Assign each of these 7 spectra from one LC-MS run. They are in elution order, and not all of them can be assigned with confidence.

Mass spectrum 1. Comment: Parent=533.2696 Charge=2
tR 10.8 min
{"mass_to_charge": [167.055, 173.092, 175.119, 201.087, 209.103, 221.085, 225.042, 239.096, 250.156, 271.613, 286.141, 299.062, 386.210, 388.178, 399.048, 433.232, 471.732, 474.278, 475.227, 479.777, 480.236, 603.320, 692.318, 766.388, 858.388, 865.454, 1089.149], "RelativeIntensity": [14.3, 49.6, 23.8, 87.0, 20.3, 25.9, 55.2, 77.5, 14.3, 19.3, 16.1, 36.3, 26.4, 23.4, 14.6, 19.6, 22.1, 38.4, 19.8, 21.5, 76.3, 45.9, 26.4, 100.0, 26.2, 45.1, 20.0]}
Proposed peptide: AEVYENGRK 0.90
Mods: none | Theoretical neutral mass: 1064.5251 Da | Explained intensity: 40% | Bonds covered: 4 of 8 | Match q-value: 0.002 | Organism: Aquifex aeolicus | Precursor neutral mass: 1064.525 Da
Peak assignments: 173.092 -> a2, 201.087 -> b2, 433.232 -> y7^2, 474.278 -> y4, 603.320 -> y5, 766.388 -> y6, 865.454 -> y7

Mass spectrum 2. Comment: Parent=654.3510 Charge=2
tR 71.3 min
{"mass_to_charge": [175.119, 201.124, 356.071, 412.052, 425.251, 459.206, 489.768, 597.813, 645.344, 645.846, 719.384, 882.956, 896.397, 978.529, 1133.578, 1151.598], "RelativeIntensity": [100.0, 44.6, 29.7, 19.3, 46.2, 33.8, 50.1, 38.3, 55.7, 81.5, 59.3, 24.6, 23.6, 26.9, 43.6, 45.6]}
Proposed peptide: LSEEIYELRR 0.85
Mods: none | Theoretical neutral mass: 1306.6881 Da | Explained intensity: 80% | Bonds covered: 5 of 9 | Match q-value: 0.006 | Organism: Aquifex aeolicus | Precursor neutral mass: 1306.687 Da
Peak assignments: 175.119 -> y1, 201.124 -> b2, 425.251 -> y6^2, 459.206 -> b4, 489.768 -> y7^2, 597.813 -> y9^2, 645.344 -> p-H2O^2, 645.846 -> p-NH3^2, 719.384 -> y5-NH3, 978.529 -> y7, 1133.578 -> b9

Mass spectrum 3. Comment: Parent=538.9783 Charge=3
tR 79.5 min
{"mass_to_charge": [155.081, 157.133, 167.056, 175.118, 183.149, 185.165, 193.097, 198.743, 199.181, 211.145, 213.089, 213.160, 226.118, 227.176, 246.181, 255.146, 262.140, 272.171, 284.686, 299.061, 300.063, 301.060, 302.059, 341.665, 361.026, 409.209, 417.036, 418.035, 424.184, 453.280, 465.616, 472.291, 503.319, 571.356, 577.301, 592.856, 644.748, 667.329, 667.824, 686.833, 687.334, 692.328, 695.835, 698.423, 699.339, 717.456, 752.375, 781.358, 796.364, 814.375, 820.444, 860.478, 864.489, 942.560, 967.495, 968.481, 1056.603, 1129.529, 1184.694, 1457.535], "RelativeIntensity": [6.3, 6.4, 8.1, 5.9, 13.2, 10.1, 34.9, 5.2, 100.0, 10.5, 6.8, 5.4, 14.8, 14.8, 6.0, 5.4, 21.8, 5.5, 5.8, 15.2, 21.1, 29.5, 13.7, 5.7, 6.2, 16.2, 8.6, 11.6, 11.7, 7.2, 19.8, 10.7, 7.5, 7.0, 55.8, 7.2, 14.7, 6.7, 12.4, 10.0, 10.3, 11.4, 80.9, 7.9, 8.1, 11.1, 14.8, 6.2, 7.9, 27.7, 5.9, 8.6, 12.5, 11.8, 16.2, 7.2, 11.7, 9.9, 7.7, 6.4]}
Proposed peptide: GYPIKNPQTIATAIK 0.90
Mods: none | Theoretical neutral mass: 1613.9141 Da | Explained intensity: 13% | Bonds covered: 6 of 14 | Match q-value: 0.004 | Organism: Aquifex aeolicus | Precursor neutral mass: 1613.913 Da
Peak assignments: 193.097 -> a2, 465.616 -> y13^3, 503.319 -> y5, 592.856 -> y11^2, 717.456 -> y7, 942.560 -> y9, 1056.603 -> y10, 1184.694 -> y11

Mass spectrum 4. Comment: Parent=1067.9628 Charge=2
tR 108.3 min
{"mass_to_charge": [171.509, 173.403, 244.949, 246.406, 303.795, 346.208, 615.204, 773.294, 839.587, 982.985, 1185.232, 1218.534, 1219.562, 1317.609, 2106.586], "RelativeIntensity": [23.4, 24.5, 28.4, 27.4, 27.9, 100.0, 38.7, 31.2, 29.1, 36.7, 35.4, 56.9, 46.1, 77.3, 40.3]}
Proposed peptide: MAEENGWVEEEEEQVKAQ 0.60
Precursor neutral mass: 2133.911 Da
Peak assignments: 346.208 -> y3, 615.204 -> b6-NH3, 1218.534 -> y10, 1317.609 -> y11

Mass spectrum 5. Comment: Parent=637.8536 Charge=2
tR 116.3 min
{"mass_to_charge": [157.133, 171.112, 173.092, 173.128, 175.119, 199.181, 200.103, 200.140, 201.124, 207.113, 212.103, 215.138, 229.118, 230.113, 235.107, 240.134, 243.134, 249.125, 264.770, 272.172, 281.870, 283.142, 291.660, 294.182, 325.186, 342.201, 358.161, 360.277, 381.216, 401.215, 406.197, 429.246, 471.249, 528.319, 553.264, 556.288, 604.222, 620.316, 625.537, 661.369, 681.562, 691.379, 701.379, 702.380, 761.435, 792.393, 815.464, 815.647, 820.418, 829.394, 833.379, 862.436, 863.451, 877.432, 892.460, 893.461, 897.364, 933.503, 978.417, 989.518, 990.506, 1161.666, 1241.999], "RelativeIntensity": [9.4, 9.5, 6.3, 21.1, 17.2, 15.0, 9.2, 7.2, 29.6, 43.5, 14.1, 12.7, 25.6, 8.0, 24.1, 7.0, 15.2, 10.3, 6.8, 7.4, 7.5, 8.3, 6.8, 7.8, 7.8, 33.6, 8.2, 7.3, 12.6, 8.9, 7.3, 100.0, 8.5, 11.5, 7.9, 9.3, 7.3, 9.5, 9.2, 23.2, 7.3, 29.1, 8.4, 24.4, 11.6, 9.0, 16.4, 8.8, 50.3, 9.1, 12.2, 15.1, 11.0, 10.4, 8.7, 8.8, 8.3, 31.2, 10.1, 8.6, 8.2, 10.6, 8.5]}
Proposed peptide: not identified
Precursor neutral mass: 1273.693 Da

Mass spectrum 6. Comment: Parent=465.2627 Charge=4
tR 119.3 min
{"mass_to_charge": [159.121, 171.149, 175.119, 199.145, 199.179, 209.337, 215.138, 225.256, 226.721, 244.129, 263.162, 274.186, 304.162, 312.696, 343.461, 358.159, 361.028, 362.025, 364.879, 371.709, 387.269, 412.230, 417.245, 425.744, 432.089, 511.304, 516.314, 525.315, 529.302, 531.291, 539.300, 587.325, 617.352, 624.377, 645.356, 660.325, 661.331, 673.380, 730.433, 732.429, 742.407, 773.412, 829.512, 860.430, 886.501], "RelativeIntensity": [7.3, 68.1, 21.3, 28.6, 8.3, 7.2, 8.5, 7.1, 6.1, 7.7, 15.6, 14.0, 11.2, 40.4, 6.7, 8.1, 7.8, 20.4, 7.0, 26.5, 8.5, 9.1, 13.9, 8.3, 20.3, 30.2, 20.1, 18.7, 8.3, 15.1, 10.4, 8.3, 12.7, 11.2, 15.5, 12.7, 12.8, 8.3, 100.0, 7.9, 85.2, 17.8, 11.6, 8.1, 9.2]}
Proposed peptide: VGTKEITDKILENLER 0.90
Mods: none | Theoretical neutral mass: 1857.0207 Da | Explained intensity: 12% | Bonds covered: 7 of 15 | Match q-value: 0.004 | Organism: Aquifex aeolicus | Precursor neutral mass: 1857.022 Da
Peak assignments: 175.119 -> y1, 304.162 -> y2, 417.245 -> y3, 531.291 -> y4, 660.325 -> y5, 773.412 -> y6, 886.501 -> y7

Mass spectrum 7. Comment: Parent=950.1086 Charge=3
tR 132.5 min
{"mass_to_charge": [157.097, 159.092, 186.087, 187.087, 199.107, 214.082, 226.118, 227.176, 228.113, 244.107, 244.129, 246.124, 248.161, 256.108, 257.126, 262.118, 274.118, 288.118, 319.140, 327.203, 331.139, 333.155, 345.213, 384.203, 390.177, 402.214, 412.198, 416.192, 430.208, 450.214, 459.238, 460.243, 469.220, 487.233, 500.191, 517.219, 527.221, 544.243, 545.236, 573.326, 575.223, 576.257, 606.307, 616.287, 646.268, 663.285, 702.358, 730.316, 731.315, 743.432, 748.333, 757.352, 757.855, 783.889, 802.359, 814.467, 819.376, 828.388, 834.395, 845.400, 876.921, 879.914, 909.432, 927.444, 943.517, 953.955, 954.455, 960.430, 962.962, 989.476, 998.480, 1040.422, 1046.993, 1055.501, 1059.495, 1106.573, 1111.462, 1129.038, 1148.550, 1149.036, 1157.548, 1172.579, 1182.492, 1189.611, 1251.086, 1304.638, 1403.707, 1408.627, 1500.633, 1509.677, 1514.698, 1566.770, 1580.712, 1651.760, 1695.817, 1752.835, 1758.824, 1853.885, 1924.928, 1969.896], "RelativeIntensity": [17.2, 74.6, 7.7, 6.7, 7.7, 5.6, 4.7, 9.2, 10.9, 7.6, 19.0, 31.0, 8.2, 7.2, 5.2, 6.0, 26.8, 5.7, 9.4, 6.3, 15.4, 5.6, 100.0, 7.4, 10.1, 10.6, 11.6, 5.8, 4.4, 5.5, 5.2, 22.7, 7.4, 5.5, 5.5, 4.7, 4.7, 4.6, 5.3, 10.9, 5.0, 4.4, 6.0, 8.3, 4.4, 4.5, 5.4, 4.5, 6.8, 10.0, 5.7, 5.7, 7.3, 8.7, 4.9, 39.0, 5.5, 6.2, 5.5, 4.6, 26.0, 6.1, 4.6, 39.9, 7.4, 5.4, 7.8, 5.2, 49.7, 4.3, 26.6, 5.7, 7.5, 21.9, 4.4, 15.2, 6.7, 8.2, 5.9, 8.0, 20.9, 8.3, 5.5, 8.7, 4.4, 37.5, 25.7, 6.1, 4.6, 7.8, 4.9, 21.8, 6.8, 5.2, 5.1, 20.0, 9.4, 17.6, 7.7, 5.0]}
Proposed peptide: unassigned
Precursor neutral mass: 2847.304 Da

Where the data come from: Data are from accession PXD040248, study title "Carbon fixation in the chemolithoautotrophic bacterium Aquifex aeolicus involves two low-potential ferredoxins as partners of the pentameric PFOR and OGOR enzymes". In terms of species, the sample is from Aquifex aeolicus. Recorded for this sample: strain: VF5; material: cells; medium: SME mineral medium with H2/CO2 and thiosulfate; time: late exponential phase; extract: soluble fraction. The enzyme used for digestion was trypsin. Acquired on Q Exactive with HCD.